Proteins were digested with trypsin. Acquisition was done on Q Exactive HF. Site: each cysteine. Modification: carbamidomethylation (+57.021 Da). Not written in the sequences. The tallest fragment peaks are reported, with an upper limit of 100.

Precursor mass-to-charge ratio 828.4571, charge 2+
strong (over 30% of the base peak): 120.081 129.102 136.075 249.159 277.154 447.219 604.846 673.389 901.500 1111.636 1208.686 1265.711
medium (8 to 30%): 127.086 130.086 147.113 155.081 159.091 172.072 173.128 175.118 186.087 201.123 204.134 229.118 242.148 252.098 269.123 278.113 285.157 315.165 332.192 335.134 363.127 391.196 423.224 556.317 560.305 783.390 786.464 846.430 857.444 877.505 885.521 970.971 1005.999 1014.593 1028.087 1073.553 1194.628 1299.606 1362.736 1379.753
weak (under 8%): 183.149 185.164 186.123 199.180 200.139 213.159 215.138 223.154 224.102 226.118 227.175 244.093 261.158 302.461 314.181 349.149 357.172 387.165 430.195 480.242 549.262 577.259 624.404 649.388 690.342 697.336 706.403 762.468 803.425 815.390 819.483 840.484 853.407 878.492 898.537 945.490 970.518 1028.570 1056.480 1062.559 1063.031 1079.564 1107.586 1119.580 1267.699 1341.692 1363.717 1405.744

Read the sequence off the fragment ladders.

Precursor neutral mass is 1654.900 Da (m/z 828.4571, charge state 2+).

Take water plus a proton (19.018) as the start and read the y series from the C-terminus:
y1 147.113: +128.095 = K
y2 204.134: +57.021 = G
y3 332.192: +128.058 = Q
y4 447.219: +115.027 = D
y5 560.305: +113.086 = L/I
y6 673.389: +113.084 = L/I
y7 786.464: +113.075 = L/I
y8 901.500: +115.036 = D
y9 1014.593: +113.093 = L/I
y10 1111.636: +97.043 = P
y11 1208.686: +97.050 = P
y12 1265.711: +57.025 = G
y13 1379.753: +114.042 = N
Going from the last y ion to the whole peptide (MH+): 276.15 = maybe L/I + Y; order not shown

Reading from the N-terminal end, the b series starts at a proton (1.007):
b2 277.154: +276.147 = maybe L/I + Y; order not shown
b3 391.196: +114.042 = N

Result: (276.147 Da)NGPPLDLLLDQGK, incomplete where a mass is shown. Any L could be I.

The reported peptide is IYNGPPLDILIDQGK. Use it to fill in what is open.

IY weighs 276.147, for the gap of 276.147.
Its calculated mass is 1654.893 Da, and the precursor gives 1654.900.

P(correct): 99%
Labelled peaks: [(127.086, "int. GP-CO"), (129.102, "y(1)-H2O"), (130.086, "y(1)-NH3"), (136.075, "immonium Y"), (147.113, "y(1)"), (155.081, "int. GP"), (172.072, "int. NG"), (186.087, "int. QG"), (186.123, "y(2)-H2O"), (199.180, "int. IL-CO"), (201.123, "int. LD-CO"), (204.134, "y(2)"), (227.175, "int. IL"), (229.118, "int. LD"), (244.093, "int. DQ"), (249.159, "a(2)"), (269.123, "int. NGP"), (277.154, "b(2)"), (278.113, "int. YN"), (314.181, "y(3)-H2O"), (315.165, "y(3)-NH3"), (332.192, "y(3)"), (335.134, "int. YNG"), (391.196, "b(3)"), (423.224, "int. PPLD"), (430.195, "y(4)-NH3"), (447.219, "y(4)"), (556.317, "y(10)++"), (560.305, "y(5)"), (604.846, "y(11)++"), (649.388, "int. PPLDIL"), (673.389, "y(6)"), (786.464, "y(7)"), (853.407, "b(8)-NH3"), (901.500, "y(8)"), (1014.593, "y(9)"), (1079.564, "b(10)-NH3"), (1111.636, "y(10)"), (1208.686, "y(11)"), (1265.711, "y(12)"), (1362.736, "y(13)-NH3"), (1379.753, "y(13)")]